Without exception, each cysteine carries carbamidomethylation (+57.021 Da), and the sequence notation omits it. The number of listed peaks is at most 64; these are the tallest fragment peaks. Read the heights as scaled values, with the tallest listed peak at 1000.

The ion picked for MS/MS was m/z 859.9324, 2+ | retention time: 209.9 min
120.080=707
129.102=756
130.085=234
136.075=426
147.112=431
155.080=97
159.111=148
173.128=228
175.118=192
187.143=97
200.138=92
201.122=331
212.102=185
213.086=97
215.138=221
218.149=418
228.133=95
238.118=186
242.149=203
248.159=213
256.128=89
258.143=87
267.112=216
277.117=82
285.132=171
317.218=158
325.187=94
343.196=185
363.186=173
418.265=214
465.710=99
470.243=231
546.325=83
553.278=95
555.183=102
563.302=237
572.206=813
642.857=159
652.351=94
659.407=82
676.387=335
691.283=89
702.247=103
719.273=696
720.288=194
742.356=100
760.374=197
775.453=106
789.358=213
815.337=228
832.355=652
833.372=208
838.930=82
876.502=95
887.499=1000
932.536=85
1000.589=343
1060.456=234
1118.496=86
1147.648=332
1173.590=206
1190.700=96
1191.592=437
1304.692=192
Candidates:
1) [Carbamyl]-DFEHFLPMLQTVAK (near certain, 99%)
Theoretical neutral mass: 1717.8498 Da
Precursor error: +0.3 ppm
Explained intensity: 59%
From protein: Myosin light polypeptide 6 (MYL6, P60660)
Residues: 66-79
Protein's organism: Homo sapiens
Observed mass: 1717.850 Da
Residues whose order the peaks leave open: D1-E3, P7-M8
Annotation: 887.499 y8 | 572.206 b4 | 129.102 y1-H2O | 120.080 immonium F | 719.273 b5 | 832.355 b6 | 147.112 y1 | 218.149 y2 | 1000.589 y9 | 1147.648 y10 | 201.122 y2-NH3 | 1060.456 b8 | 130.085 y1-NH3 | 470.243 int PMLQ | 418.265 y4 | 242.149 int LQ | 343.196 int LQT | 285.132 int HF | 642.857 y11++ | 317.218 y3 | 742.356 b12-H2O++ | 325.187 int LQT-H2O | 200.138 y2-H2O | 691.283 a5 | 546.325 y5 | 659.407 y6 | 277.117 int FE

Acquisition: The material is from Homo sapiens. Sample conditions: material: saphenous vein tissue; clinical group: varicose vein; extract: 4 M guanidine hydrochloride extract. Ion dissociation was performed by HCD.